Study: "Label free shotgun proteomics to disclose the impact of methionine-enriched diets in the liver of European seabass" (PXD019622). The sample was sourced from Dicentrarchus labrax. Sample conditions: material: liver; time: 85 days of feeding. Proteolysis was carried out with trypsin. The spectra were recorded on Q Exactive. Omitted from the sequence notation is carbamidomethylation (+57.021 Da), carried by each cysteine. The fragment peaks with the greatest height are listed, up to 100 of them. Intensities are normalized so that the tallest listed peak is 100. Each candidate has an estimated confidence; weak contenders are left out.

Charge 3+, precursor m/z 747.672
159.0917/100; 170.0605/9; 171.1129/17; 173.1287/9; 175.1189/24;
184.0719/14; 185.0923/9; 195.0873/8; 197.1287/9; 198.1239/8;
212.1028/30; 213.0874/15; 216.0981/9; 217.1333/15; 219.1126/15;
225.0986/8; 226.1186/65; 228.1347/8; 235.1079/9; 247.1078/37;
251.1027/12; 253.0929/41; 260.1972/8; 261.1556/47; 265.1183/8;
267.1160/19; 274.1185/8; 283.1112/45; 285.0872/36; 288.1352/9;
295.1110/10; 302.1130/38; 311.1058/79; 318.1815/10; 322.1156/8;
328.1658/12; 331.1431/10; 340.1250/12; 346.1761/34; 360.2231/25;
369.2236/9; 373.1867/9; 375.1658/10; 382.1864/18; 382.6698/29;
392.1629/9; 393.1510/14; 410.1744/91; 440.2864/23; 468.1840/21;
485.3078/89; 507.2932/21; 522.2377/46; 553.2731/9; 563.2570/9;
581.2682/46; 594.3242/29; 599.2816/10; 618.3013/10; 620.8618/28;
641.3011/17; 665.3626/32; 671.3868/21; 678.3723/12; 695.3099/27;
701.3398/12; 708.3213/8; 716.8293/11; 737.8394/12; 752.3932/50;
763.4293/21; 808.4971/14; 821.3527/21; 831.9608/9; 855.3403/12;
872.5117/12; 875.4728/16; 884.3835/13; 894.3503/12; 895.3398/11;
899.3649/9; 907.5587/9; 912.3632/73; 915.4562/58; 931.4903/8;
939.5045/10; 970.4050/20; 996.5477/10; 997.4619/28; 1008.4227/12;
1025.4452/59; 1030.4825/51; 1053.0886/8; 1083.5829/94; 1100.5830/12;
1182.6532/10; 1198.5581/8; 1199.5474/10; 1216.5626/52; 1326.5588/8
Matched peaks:
- y2+, 261.1556
- y3+, 360.2231
- y4+, 507.2932
- y5+, 594.3242
- y6+, 665.3626
- y7+, 752.3932
- y8+, 915.4562
- y9+, 1030.4825
- y10+, 1216.5626
- b2+, 253.0929
- b3+, 340.1250
- b5+, 468.1840
- b6+, 581.2682
- b7+, 695.3099
- b8+, 855.3403
- b9+, 912.3632
- b10+, 1025.4452
- b12+, 1326.5588
- y10-H2O+, 1198.5581
- b3-H2O+, 322.1156
- b4-H2O+, 393.1510
- b6-H2O+, 563.2570
- b9-H2O+, 894.3503
- b9-NH3+, 895.3398
- b10-NH3+, 1008.4227
- a2+, 225.0986
- a6+, 553.2731
- int SAG, 216.0981
- int CGI, 331.1431
- W immonium, 159.0917
Match: DHSAGLNCGIWDYSASFVNK
Confidence in the match: very high, 99%
Modifications: only the fixed ones; Formula: C98H141N27O32S; Matched intensity: 38%; Cleavages seen: 16 of 19; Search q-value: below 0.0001; Measured neutral mass: 2239.994 Da